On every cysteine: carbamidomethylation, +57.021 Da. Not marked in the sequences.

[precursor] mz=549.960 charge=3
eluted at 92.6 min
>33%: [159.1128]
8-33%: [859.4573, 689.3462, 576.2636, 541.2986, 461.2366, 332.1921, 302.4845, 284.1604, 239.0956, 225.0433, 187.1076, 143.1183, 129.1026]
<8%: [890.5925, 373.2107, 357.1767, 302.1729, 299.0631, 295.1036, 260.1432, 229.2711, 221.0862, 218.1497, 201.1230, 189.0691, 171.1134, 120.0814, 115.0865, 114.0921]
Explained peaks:
218.1497	y2 +AK
332.1921	y3 +N
461.2366	y4 +E
576.2636	y5 +D
689.3462	y6 +L
859.4573	y8 +GL
187.1076	b2 +SV
129.1026	y1-18
201.1230	y2-17
357.1767	b4-18
541.2986	b6-18
159.1128	a2
143.1183	int(AV-28)
171.1134	int(AV)
189.0691	int(MG)
284.1604	int(TSL-18)
302.1729	int(TSL)
373.2107	int(TSLA)
Top hit: SVTSLAVMGLLDENAK
How sure: 90%
Other contenders: none in contention
Modifications: none
Molecular formula: C70H122N18O25S
Matched intensity: 76%
Backbone bonds with an ion: 7 of 15
Neutral mass: 1646.858 Da

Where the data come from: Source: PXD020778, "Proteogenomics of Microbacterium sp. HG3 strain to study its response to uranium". The biological material was derived from Microbacterium sp. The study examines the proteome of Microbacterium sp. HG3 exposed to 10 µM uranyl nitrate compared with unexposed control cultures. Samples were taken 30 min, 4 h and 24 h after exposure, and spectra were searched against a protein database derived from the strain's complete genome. Peptides were produced with trypsin as the protease. For these measurements the instrument was Q Exactive HF.